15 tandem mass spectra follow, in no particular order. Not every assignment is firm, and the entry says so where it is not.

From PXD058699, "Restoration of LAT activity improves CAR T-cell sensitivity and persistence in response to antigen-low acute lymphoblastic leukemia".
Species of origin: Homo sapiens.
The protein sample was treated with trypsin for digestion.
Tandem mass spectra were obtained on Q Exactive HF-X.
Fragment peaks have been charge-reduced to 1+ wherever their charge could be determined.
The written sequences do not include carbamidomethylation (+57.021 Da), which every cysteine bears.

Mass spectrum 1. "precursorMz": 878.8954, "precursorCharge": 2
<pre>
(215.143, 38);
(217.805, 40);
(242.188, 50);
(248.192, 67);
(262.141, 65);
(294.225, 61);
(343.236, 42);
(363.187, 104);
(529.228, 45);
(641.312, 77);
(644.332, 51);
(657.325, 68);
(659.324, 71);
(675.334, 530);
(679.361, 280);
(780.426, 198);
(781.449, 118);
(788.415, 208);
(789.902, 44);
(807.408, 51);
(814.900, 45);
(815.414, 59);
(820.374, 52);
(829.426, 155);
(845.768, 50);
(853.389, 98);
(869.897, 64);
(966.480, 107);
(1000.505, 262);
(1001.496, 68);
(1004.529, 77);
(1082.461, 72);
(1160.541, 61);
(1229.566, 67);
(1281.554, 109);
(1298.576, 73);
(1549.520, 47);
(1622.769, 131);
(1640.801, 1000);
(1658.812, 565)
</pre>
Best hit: KLTSS(ph)CPDLPSQTDK (65%); else KLTS(ph)SCPDLPSQTDK (35%)
Observed mass: 1755.776 Da
What each peak is for the first candidate:
675.334: y6
1000.505: y9
788.415: y7
363.187: y3
1082.461: b9
659.324: b6-H3PO4
657.325: y6-H2O
1229.566: y11-H3PO4
262.141: y2
869.897: prec-H2O 2+
1160.541: y10
242.188: b2
529.228: int. PSQTD
343.236: b3

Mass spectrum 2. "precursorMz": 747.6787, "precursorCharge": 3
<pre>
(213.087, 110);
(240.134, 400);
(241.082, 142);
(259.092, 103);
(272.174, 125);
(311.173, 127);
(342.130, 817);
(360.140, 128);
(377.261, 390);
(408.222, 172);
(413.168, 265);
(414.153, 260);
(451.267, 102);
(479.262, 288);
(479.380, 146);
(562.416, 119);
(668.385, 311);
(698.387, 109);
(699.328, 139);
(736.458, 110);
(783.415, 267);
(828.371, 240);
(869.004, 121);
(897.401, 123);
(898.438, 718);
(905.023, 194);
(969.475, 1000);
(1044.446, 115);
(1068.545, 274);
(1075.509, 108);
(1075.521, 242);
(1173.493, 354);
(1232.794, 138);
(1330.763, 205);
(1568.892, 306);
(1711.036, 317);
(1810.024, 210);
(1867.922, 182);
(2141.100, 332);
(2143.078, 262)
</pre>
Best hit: no peptide assigned
Observed mass: 2240.014 Da

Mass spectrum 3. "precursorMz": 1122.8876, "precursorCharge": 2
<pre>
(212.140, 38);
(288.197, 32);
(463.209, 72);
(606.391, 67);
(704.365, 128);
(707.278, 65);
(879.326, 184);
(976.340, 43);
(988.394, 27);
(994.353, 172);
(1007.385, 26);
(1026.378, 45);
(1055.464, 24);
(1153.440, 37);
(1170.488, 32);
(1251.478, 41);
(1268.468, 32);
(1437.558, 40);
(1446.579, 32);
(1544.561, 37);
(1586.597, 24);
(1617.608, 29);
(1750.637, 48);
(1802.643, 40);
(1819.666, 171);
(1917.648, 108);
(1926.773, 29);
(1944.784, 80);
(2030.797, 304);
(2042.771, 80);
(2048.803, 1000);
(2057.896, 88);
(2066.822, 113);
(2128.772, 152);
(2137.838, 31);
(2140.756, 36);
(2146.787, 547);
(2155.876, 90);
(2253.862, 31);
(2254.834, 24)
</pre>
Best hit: TKS(ph)DES(ph)GEEKN(deam)GDEDCQR (90%)
Formula: C78H127N25O46P2S
Monoisotopic mass: 2243.7563 Da
Mass error: +1.9 ppm
Bond coverage: 5 of 17
Observed mass: 2243.761 Da
Order taken from the database: T1-S6, G7-K10, G12-D13, E14-D15, C16-R18
What each peak is:
879.326: y7
994.353: y8
1917.648: y16-H3PO4
463.209: y3
707.278: y5
1750.637: y15-H3PO4
976.340: y8-H2O
1437.558: y12
212.140: b2-H2O
1153.440: b10-H3PO4
1268.468: b11-H3PO4

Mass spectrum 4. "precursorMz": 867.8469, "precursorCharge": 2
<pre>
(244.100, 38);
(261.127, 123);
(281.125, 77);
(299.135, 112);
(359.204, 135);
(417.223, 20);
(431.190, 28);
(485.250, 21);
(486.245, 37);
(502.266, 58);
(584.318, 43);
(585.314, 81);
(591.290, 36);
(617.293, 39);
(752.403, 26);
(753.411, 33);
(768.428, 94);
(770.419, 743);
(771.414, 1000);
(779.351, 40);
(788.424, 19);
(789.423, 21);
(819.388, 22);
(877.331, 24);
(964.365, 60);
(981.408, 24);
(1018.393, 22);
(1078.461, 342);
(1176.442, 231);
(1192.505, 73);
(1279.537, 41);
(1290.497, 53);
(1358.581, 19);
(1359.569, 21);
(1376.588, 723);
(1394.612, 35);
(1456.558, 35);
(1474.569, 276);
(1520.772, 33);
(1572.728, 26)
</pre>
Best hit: LM(ox)PSNPDSGMYS(ph)PSR (99%)
Formula: C68H108N19O28PS2
Monoisotopic mass: 1733.6790 Da
Mass error: +0.1 ppm
Bond coverage: 6 of 14
Observed mass: 1733.679 Da
Order taken from the database: L1-M2, P3-S4, P6-D7, G9-S12, P13-R15
What each peak is:
1376.588: y13-H3PO4
1078.461: y10-H3PO4
1474.569: y13
1176.442: y10
359.204: y3
261.127: b2
299.135: int. PSN
281.125: int. PSN-H2O
1192.505: y11-H3PO4
964.365: y8
1290.497: y11
1279.537: y12-H3PO4
779.351: y7-H3PO4
591.290: y5-H3PO4
1456.558: y13-H2O
877.331: y7
981.408: y9-H3PO4

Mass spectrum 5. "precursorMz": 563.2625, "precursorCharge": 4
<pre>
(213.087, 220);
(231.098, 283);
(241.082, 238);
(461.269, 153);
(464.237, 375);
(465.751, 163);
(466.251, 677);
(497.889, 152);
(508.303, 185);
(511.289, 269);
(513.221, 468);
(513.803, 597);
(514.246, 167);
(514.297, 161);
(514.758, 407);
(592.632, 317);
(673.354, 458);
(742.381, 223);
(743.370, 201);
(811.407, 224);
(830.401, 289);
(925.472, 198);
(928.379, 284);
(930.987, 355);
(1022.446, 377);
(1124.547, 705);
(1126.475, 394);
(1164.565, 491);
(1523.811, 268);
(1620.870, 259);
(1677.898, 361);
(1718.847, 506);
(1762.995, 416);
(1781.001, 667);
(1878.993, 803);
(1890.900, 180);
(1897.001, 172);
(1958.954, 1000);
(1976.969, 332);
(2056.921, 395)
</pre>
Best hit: EETNGPSNQKPVKS(ph)PDNSIK at M+1 (65%); else EETN(deam)GPSNQKPVKS(ph)PDNSIK (25%)
Observed mass: 2249.021 Da (M+1 peak)
What each peak is for the first candidate:
1718.847: y15
1164.565: y10
673.354: y6
1677.898: y16-H3PO4
592.632: y16 3+
231.098: a2
1523.811: y14-H3PO4
1620.870: y15-H3PO4
241.082: b2-H2O
811.407: y14 2+
742.381: y7-H3PO4
461.269: y4

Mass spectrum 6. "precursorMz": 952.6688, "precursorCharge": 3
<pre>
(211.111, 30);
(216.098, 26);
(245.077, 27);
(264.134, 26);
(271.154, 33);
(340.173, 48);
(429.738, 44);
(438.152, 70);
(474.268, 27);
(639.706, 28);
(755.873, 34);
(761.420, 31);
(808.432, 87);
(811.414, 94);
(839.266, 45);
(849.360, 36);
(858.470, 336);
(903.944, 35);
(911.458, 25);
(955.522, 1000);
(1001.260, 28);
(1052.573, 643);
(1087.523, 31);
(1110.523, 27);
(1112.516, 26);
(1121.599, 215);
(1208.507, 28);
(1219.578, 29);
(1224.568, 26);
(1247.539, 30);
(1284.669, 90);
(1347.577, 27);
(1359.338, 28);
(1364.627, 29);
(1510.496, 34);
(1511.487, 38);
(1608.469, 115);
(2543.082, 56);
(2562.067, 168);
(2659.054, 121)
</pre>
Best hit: NRS(ph)PS(ph)DS(ph)DMEDYS(ph)PPPSLSEVAR (95%)
Formula: C104H166N30O54P4S
Monoisotopic mass: 2854.9837 Da
Mass error: +0.3 ppm
Bond coverage: 9 of 22
Observed mass: 2854.985 Da
Order taken from the database: N1-R2, P4-E10, D11-Y12, S17-S19, E20-R23
What each peak is:
955.522: y9
1052.573: y10
858.470: y8
1121.599: y11-H3PO4
1284.669: y12-H3PO4
438.152: b3
340.173: b3-H3PO4
429.738: y8 2+
271.154: b2
761.420: y7
1219.578: y11
1364.627: y12-H2O
1359.338: b10
474.268: y4
245.077: int. ED

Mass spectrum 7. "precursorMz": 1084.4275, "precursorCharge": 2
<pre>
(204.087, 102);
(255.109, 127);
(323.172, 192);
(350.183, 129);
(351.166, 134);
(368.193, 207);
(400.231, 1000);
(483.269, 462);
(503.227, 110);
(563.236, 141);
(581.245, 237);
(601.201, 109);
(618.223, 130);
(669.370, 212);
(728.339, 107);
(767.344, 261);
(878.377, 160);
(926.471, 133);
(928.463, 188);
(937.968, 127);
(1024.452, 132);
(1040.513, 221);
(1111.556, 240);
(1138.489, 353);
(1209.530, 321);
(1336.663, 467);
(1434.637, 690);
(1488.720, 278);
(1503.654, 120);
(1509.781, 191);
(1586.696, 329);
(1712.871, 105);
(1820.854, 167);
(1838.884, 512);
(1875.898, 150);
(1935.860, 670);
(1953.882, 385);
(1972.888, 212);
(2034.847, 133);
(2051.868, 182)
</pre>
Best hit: QGS(ph)ITS(ph)PQANEQSVT(ph)PQR (90%); else QGSIT(ph)S(ph)PQANEQSVT(ph)PQR (5%)
Formula: C78H133N26O40P3
Monoisotopic mass: 2166.8385 Da
Mass error: +0.9 ppm
Bond coverage: 7 of 17
Observed mass: 2166.840 Da
Order taken from the database: Q1-S6, P7-Q8, E11-Q12, S13-V14, P16-R18
What each peak is for the first candidate:
400.231: y3
1434.637: y12
1336.663: y12-H3PO4
483.269: y4-H3PO4
1138.489: y9
1209.530: y10
767.344: y6
1111.556: y10-H3PO4
581.245: y4
1040.513: y9-H3PO4
669.370: y6-H3PO4
368.193: b4-H3PO4
878.377: y7-NH3
563.236: y4-H2O
926.471: y8-H3PO4
1024.452: y8
255.109: b3-H3PO4
1503.654: y13-H3PO4

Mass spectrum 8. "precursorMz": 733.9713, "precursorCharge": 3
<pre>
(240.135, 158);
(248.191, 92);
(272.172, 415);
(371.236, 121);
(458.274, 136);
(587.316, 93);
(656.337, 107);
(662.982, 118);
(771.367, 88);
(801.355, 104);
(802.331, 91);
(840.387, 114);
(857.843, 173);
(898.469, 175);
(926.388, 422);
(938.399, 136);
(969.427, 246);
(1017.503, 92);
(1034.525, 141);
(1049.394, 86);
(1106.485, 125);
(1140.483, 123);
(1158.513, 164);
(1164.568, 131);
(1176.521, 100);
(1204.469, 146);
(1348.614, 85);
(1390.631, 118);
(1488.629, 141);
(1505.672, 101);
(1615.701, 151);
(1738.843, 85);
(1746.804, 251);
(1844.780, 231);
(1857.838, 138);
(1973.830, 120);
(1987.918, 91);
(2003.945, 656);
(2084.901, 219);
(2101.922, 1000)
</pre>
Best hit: KEIQN(deam)GNLHES(ph)DS(ph)ESVPR (80%); else KEIQNGN(deam)LHES(ph)DS(ph)ESVPR (10%)
Observed mass: 2198.892 Da
What each peak is for the first candidate:
272.172: y2
1844.780: y16-H3PO4
898.469: b8
240.135: b2-H2O
1204.469: y10-H3PO4
1488.629: y13-H3PO4
458.274: y4
1164.568: b10
1973.830: y17-H3PO4
656.337: y6-H3PO4
587.316: y5
1017.503: b9-H2O
802.331: y14-H3PO4 2+
771.367: y7-H3PO4
1348.614: b12-H3PO4

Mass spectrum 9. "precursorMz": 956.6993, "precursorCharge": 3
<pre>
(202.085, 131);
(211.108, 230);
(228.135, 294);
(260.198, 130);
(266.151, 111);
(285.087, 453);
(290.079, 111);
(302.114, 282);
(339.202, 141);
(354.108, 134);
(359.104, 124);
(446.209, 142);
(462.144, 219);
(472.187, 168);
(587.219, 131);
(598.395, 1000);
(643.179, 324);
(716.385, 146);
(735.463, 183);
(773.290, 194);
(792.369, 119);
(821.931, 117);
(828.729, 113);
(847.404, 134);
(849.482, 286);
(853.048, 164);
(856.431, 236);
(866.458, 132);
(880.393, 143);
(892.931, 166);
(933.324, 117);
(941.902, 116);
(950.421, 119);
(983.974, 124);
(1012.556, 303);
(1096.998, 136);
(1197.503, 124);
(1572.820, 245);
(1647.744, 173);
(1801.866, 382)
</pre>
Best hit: WDCES(ph)ICS(ph)TYS(ph)NLYNHPQLIK (35%); else WDCES(ph)ICS(ph)T(ph)YSNLYNHPQLIK (15%); else WDCES(ph)ICST(ph)YS(ph)NLYNHPQLIK (15%); else WDCES(ph)ICSTY(ph)S(ph)NLYNHPQLIK (10%)
Observed mass: 2867.076 Da
What each peak is for the first candidate:
598.395: y5
1012.556: y8
849.482: y7
302.114: b2
1572.820: y13-H3PO4
462.144: b3
773.290: b6-H3PO4
735.463: y6
339.202: int. PQL
260.198: y2
950.421: y15-H3PO4 2+
933.324: b7-H3PO4

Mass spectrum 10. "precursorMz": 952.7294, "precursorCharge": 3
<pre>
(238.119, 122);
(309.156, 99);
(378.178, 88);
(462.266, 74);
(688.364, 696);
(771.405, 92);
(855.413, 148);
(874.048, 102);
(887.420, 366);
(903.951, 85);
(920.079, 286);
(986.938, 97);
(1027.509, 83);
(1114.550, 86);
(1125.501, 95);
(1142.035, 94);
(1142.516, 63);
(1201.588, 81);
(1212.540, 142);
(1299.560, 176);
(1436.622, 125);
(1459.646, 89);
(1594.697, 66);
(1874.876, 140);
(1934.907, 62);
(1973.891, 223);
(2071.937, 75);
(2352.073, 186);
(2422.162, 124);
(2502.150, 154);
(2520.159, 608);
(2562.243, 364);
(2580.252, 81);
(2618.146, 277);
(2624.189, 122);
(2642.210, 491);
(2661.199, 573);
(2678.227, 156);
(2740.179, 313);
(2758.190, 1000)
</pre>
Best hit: S(ph)APAS(ph)PNHAGVLSAHSSGAQT(ph)PESLSR (95%)
Formula: C108H177N36O49P3
Monoisotopic mass: 2855.1678 Da
Mass error: -0.5 ppm
Bond coverage: 11 of 26
Observed mass: 2855.166 Da
Order taken from the database: S1-A2, P3-S5, P6-N7, A9-L12, S13-A14, G18-T21, P22-E23, S24-R27
What each peak is:
688.364: y6
2520.159: y25-H3PO4
920.079: prec-H3PO4 3+
2618.146: y25
2352.073: y23-H3PO4
1299.560: y12
1212.540: y11
1436.622: y13
238.119: b3-H3PO4
309.156: b4-H3PO4
1125.501: y10
1142.035: y22 2+
771.405: y7-H3PO4
1459.646: b15-H3PO4
1114.550: y11-H3PO4
1027.509: y10-H3PO4
1201.588: y12-H3PO4
2071.937: y20
462.266: y4
1594.697: y15
1934.907: y19

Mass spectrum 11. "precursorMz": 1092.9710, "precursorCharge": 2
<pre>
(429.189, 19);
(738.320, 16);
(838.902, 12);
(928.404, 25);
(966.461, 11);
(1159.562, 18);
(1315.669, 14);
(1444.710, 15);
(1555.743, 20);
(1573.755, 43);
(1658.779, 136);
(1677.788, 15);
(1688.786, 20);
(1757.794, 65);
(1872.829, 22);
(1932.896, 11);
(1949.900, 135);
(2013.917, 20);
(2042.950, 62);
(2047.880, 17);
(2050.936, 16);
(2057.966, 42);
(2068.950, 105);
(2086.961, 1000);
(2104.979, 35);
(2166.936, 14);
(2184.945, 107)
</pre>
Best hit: T(ph)LDSDEERPRPAPPDWSH (65%); else TLDS(ph)DEERPRPAPPDWSH (20%)
Observed mass: 2183.927 Da
What each peak is for the first candidate:
1658.779: b15-H3PO4
2184.945: prec
1757.794: y15-H2O
1573.755: y13
928.404: b8-H3PO4
1872.829: y16-H2O
1555.743: y13-H2O
1688.786: y14
429.189: y3
1159.562: y10
738.320: y6
1444.710: y12
1315.669: y11

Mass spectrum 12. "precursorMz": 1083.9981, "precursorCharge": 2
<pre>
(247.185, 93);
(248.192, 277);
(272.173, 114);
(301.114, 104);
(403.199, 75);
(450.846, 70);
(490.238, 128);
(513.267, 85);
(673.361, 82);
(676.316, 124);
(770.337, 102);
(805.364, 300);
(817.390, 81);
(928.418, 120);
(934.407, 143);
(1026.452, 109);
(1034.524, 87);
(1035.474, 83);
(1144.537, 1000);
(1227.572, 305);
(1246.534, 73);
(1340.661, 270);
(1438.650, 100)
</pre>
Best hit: LVANDSQLT(ph)PLEEWSNNR at M+1 (99%)
Formula: C89H141N26O35P
Monoisotopic mass: 2164.9790 Da
Bond coverage: 8 of 17
Observed mass: 2165.982 Da (M+1 peak)
Order taken from the database: L1-D5, S6-Q7, L8-T9, P10-L11, N16-R18
What each peak is:
1144.537: y9
1227.572: y10-H3PO4
805.364: y6
1340.661: y11-H3PO4
934.407: y7
490.238: y4
676.316: y5
928.418: y16-H3PO4 2+
301.114: int. AND
1438.650: y11
1034.524: prec-H3PO4 2+
513.267: b5
403.199: y3

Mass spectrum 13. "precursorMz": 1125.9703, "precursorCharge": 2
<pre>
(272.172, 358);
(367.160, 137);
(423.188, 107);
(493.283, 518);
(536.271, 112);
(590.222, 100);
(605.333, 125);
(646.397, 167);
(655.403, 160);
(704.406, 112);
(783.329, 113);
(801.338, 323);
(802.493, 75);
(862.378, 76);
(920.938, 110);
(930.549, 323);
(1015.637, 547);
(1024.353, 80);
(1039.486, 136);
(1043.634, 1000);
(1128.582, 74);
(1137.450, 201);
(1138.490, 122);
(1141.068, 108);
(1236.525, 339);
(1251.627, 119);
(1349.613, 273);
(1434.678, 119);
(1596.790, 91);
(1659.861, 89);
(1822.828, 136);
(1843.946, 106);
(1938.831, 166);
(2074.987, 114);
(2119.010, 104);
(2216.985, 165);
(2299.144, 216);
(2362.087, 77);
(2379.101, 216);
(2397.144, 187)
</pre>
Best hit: LTPS(ph)PDIIVLS(ph)DNEASS(ph)PR (55%); else LT(ph)PSPDIIVLS(ph)DNEASS(ph)PR (15%); else LTPS(ph)PDIIVLSDNEAS(ph)S(ph)PR (10%)
Observed mass: 2249.926 Da
What each peak is for the first candidate:
272.172: y2
1236.525: y11-H3PO4
1349.613: y12-H3PO4
1137.450: y10-H3PO4
1938.831: y17-H3PO4
1024.353: y9-H3PO4

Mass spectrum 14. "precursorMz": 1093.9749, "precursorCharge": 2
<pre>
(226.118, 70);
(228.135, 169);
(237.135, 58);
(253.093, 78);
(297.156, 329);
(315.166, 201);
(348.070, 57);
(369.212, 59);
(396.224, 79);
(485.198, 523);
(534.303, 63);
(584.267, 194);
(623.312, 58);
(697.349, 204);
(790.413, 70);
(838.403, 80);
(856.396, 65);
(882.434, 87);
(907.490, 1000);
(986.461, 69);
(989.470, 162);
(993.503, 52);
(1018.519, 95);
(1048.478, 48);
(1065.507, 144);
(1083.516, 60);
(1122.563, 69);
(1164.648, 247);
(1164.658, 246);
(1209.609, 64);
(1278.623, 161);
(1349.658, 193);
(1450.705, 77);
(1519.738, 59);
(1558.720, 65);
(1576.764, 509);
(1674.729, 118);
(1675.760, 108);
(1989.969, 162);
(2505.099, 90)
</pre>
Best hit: INSVGS(ph)TAS(ph)SSQPLLVHDDV at M+1 (75%); else INSVGST(ph)AS(ph)SSQPLLVHDDV at M+1 (10%)
Observed mass: 2185.935 Da (M+1 peak)
What each peak is for the first candidate:
907.490: y8
485.198: y4
297.156: b3-H2O
697.349: y6
315.166: b3
584.267: y5
1349.658: y13-H3PO4
228.135: b2
1278.623: y12-H3PO4
1674.729: y16-H3PO4
1018.519: y9-NH3
396.224: b4-H2O
253.093: int. HD
1450.705: y14-H3PO4
226.118: int. QP
1209.609: y11
237.135: int. VH

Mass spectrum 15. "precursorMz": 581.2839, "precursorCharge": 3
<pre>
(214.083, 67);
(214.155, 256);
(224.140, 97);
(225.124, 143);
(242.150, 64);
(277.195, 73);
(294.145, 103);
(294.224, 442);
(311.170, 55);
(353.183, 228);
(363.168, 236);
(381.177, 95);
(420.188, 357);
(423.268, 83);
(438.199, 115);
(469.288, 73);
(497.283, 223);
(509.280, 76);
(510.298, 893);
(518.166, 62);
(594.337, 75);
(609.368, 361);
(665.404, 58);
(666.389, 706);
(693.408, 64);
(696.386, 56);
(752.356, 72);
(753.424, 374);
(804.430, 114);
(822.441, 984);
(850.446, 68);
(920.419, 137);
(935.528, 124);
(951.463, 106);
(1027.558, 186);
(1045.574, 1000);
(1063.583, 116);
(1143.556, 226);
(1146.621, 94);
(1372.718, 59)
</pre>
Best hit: SRPGVPVEGS(ph)PGRNPGV (90%)
Formula: C70H117N24O26P
Monoisotopic mass: 1740.8308 Da
Mass error: -0.6 ppm
Bond coverage: 5 of 16
Observed mass: 1740.830 Da
Order taken from the database: S1-V5, G9-S10, P11-V17
What each peak is:
822.441: b8
497.283: b5
804.430: b8-H2O
951.463: y10-H3PO4
594.337: b6
469.288: a5
693.408: b7
1372.718: b14-H3PO4
696.386: y7